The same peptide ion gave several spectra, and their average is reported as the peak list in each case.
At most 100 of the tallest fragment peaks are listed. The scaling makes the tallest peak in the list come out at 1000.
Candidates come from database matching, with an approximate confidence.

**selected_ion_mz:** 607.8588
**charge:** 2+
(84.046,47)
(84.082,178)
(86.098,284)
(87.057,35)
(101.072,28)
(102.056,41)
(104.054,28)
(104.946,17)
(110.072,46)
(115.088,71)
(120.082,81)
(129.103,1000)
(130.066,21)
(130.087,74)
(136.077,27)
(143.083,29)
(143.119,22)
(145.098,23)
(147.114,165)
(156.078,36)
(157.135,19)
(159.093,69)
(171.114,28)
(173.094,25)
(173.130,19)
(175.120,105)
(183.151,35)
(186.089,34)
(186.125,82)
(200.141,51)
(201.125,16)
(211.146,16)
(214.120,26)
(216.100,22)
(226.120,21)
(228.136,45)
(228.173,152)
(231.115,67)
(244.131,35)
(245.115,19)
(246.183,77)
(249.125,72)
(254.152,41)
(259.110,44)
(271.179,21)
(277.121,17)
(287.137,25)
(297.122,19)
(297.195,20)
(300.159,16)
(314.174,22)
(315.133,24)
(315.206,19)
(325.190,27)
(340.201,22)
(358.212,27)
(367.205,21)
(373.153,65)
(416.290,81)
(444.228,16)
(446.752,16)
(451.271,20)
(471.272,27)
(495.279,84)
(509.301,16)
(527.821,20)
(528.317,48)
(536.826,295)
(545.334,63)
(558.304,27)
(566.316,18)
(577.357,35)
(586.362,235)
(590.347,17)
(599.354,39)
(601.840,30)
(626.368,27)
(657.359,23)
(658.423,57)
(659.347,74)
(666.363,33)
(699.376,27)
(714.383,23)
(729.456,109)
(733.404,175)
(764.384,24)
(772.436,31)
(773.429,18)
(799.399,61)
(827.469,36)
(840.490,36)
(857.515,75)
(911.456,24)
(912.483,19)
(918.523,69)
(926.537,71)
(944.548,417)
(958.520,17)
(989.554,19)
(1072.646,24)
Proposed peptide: [Carbamyl]-VKSQAIEGLVK [98%]
Mods: carbamylation on the N-terminus
Molecular formula: C53H95N15O17
Calculated mass: 1213.7030 Da
Explained intensity: 57%
Organism: Escherichia coli
Order taken from the database: G8-L9
Fragment ions: y1-18 (129.103); y9 (944.548); y10^2+ (536.826); imm L/I (86.098); imm K-17 (84.082); y1 (147.114); y2-18 (228.173); y7 (729.456); y4 (416.290); y2 (246.183); y8 (857.515); y1-17 (130.087); y9-18 (926.537); a1 (115.088); y5 (545.334); y6 (658.423); imm E-18 (84.046); b2-17 (254.152); imm E (102.056); parent-17^2+ (599.354); y8-17 (840.490); b1 (143.083); imm Q (101.072); b3 (358.212); int SQA (287.137); y10 (1072.646); b3-18 (340.201); int AIE (314.174); b2 (271.179); y10-18^2+ (527.821); int IEG (300.159)

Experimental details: Source organism: Escherichia coli. Fragmentation = HCD.